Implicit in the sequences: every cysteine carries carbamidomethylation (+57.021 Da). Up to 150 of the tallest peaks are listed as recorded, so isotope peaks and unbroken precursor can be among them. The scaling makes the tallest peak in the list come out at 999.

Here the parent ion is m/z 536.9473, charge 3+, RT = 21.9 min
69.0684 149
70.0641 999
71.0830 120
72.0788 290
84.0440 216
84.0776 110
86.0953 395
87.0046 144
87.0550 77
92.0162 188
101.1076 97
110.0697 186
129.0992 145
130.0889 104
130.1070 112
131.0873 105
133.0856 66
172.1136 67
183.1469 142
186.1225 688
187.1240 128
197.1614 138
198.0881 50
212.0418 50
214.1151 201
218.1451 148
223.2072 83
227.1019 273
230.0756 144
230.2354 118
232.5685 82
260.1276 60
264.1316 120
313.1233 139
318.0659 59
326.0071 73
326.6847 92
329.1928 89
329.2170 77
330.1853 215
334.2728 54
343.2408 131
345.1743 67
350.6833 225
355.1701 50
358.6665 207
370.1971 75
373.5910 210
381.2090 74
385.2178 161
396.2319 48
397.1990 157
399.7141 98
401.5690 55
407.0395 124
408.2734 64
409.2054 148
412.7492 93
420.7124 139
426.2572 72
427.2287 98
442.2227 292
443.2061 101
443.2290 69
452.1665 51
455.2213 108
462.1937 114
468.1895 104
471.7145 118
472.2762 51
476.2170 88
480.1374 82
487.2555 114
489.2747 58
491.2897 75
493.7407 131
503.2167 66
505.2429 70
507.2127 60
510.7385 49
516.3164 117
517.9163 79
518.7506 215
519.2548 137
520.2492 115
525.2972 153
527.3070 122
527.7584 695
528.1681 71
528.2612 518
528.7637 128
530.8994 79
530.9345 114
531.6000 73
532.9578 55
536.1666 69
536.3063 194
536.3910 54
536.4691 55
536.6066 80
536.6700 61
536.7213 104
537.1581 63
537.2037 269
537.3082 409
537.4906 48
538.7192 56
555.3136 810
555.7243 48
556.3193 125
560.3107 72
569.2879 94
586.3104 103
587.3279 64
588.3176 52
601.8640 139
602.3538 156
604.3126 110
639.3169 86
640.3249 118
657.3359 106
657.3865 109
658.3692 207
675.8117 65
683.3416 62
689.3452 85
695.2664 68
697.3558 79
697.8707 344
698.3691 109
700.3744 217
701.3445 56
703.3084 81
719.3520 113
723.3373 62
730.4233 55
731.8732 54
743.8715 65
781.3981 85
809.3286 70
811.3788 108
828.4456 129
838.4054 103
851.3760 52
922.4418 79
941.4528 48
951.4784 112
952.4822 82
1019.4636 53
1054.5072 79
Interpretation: KSEPIPEQNNEPVK (high, 99%)
Calculated monoisotopic mass: 1607.8155 Da
Error: +2.8 ppm
Intensity explained: 33%
From protein: Protein disulfide-isomerase (L484_013361, W9R743)
Protein positions: 363-376
Residues the ladder does not order: K1-S2, P12-K14
Explained peaks: 343.2408 = y3; 472.2762 = y4; 586.3104 = y5; 700.3744 = y6; 350.6833 = y6++; 1054.5072 = y9; 527.7584 = y9++; 697.3558 = y12++; 345.1743 = b3; 442.2227 = b4; 555.3136 = b5; 326.6847 = b6++; 781.3981 = b7; 569.2879 = b10++; 683.3416 = y6-NH3; 811.3788 = y7-NH3; 518.7506 = y9-H2O++; 723.3373 = b13-NH3++; 101.1076 = a1; 530.9345 = precursor-H2O+++; 70.0641 = P immonium; 72.0788 = V immonium; 84.0440 = E-H2O immonium; 86.0953 = L/I immonium; 87.0550 = N immonium; 443.2290 = b4 13C; 519.2548 = y9-H2O++ 13C; 528.2612 = y9++ 13C; 528.7637 = y9++ 13C2; 556.3193 = b5 13C

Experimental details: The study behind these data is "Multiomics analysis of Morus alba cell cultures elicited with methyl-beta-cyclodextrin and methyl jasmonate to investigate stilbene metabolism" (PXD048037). organism=Morus alba. Sample conditions: material: suspension culture cells; extract: total protein, phenol extraction, tryptic digest. Digestion protease: trypsin. Data were collected with CID fragmentation on 6550 iFunnel Q-TOF LC/MS.